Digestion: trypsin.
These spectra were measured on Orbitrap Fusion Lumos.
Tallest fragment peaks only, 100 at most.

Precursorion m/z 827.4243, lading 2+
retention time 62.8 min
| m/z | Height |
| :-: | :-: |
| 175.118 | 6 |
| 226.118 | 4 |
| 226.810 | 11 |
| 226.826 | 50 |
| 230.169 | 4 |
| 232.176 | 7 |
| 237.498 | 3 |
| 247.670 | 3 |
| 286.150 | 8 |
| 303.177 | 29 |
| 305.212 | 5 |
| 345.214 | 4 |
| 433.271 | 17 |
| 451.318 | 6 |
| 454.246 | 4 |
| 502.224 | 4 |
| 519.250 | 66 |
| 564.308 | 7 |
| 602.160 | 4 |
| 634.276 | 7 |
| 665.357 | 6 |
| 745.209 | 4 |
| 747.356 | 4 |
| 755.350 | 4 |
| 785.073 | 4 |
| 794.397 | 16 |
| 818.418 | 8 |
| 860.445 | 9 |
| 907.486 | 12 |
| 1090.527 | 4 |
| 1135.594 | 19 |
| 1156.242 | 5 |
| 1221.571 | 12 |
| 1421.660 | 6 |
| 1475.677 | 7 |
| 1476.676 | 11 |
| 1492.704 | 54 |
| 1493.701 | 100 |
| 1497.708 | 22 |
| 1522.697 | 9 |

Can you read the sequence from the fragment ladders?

Taking the precursor at m/z 827.4243 with its charge of 2+, we get a neutral mass of 1652.834 Da.

y ladder, starting at 19.018 for water plus a proton, read from the C-terminus:
y1 175.118: +156.100 = R
y2 303.177: +128.059 = Q
y4 519.250: +216.073 = a gap (could be D + T, or E + S, in either order)
y5 634.276: +115.026 = D
y6 747.356: +113.080 = L/I
y7 860.445: +113.089 = L/I
y9 1090.527: +230.082 = a gap (could be E + T, in either order)
y10 1221.571: +131.044 = M
What is left from the last y ion to MH+: 432.27 = Q with the terminal +304.21

We read the b series from the N-terminus, starting from a proton (1.007):
b1 433.271: +432.264 = Q with the terminal +304.21
b2 564.308: +131.037 = M
b3 665.357: +101.049 = T
b4 794.397: +129.040 = E
b5 907.486: +113.089 = L/I
b7 1135.594: +228.108 = a gap (could be D + L/I, or E + V, or M + P, in either order)

The steps fix (+304.21)-QMTELLD<gap 216.073>QR, where a mass stands for residues that they leave open. I and L are not distinguished.

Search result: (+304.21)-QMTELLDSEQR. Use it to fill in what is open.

216.073 Da is SE, whose residues add up to 216.075.
Peptide mass: 1652.836 Da (calculated).

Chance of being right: 99%
Peaks accounted for:
- y4+, 519.25
- y2+, 303.18
- b7+, 1135.59
- b1+, 433.27
- b4+, 794.40
- b5+, 907.49
- y10+, 1221.57
- y7+, 860.45
- y2-NH3+, 286.15
- parent-H2O++, 818.42
- y5+, 634.28
- b2+, 564.31
- b3+, 665.36
- y1+, 175.12
- cleaved tag, 305.21
- y9+, 1090.53
- y4-NH3+, 502.22
- y6+, 747.36